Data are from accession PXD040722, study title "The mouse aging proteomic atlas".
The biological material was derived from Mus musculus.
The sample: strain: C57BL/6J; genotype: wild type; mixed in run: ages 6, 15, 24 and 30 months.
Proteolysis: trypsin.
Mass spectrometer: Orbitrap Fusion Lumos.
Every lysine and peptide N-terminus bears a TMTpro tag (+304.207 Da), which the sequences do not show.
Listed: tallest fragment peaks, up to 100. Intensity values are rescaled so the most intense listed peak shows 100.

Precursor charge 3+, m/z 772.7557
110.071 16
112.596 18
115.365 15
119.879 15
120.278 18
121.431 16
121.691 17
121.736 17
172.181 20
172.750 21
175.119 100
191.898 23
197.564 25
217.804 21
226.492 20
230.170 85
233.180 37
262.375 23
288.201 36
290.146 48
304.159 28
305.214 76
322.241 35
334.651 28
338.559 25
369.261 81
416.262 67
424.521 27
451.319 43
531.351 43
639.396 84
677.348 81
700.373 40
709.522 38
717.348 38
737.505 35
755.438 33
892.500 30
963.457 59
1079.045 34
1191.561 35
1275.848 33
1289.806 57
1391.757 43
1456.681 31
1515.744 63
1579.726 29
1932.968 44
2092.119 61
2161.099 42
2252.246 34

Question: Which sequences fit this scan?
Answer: KPLNIDYM[Oxidation]GEDQLR, probability 99%

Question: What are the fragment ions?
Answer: 175.119: y_1, 369.261: b_1++, 305.214: cleaved tag, 416.262: y_3, 1515.744: y_13-CH4SO, 963.457: y_8-CH4SO, 1289.806: b_6, 531.351: b_4++, 717.348: y_6, 709.522: a_1, 288.201: y_2, 737.505: b_1, 1191.561: y_10-CH4SO, 1579.726: y_13

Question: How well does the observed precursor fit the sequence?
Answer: Referenced to the computed m/z of 772.7553, the error is +0.5 ppm.

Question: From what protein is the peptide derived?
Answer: Troponin T, slow skeletal muscle (Tnnt1, O88346), residues 191 to 204.

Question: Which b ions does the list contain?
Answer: b1, b4 and b6.

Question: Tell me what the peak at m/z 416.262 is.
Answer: The annotation at m/z 416.262 is y_3, which stands for the last 3 residues (QLR), charge 1+.